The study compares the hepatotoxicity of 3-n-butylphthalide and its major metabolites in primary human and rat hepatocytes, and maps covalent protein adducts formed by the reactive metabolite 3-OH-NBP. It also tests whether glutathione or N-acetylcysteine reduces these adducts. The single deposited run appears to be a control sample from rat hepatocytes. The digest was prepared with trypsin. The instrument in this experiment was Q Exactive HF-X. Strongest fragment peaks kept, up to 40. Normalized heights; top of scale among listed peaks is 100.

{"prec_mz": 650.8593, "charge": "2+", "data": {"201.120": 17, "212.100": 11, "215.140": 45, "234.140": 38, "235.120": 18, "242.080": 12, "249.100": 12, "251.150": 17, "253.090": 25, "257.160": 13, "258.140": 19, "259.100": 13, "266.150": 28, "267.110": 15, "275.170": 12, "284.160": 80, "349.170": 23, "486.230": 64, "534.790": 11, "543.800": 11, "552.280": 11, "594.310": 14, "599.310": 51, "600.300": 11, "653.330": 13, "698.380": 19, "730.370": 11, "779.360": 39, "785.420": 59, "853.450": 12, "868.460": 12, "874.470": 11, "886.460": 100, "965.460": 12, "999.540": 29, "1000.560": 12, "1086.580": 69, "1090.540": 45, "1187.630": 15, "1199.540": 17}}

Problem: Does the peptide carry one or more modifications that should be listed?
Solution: No reportable modification.

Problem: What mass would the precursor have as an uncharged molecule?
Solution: 1299.704 Da, where the mass equals 2 times (m/z − 1.00728).

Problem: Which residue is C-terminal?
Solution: Residue: lysine (K).

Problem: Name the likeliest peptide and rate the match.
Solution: LTSLTSVLHDSK 0.99

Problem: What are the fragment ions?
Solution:
349.170,y3
486.230,y4
599.310,y5
698.380,y6
785.420,y7
886.460,y8
999.540,y9
1086.580,y10
543.800,y10^2
1187.630,y11
594.310,y11^2
215.140,b2
868.460,y8-H2O
534.790,y10-H2O^2
284.160,b3-H2O
251.150,internal-LH

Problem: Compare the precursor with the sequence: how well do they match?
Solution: The theoretical value, m/z 650.8590, yields a relative error of +0.5 ppm.

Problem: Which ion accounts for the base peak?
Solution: m/z 886.460 is y8: the last 8 residues (TSVLHDSK), charge 1+.

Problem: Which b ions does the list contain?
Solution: b2.